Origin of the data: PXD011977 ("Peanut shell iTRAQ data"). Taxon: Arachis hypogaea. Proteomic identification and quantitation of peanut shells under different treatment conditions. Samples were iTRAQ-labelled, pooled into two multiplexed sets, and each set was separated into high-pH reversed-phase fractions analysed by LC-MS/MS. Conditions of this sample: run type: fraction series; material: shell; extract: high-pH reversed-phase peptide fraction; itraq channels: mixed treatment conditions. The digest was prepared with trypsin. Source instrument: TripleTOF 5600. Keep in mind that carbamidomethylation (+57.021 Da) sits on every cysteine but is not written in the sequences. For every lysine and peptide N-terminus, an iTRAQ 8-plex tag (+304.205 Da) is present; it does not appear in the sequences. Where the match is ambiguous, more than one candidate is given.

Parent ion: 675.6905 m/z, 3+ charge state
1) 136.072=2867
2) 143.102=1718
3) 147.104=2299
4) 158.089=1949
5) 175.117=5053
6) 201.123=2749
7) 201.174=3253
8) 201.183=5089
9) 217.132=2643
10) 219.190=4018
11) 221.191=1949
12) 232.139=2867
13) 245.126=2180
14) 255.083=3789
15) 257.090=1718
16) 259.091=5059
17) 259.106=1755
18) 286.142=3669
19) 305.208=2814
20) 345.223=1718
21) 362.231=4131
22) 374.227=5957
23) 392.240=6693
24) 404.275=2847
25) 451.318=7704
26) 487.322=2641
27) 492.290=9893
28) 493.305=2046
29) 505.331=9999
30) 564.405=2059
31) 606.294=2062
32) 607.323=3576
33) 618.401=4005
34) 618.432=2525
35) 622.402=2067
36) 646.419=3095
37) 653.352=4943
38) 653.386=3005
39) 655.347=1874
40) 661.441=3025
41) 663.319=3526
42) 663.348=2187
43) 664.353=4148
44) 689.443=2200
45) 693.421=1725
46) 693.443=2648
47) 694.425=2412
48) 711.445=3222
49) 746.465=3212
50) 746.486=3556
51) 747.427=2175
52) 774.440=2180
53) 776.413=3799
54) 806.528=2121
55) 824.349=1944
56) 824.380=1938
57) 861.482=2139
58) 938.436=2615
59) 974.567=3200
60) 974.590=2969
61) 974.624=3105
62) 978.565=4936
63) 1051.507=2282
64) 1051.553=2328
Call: SILAGLDLNCGNFLGR via the M+1 peak (strong, 90%)
Mods: only the fixed ones | Elemental formula: C81[13C]7H146N25[15N]O26S | Matched intensity: 30% | Bond coverage: 11 of 15 | Observed mass: 2024.050 Da (M+1 peak)
Peak identities:
- y(1)-NH3, 158.09
- y(1), 175.12
- y(2), 232.14
- intact tag, 305.21
- y(3), 345.22
- b(1), 392.24
- b(2)-H2O, 487.32
- y(4), 492.29
- b(2), 505.33
- b(3), 618.40
- y(6), 663.35
- y(6) isotope, 664.35
- b(4), 689.44
- b(5), 746.47
- b(7), 974.59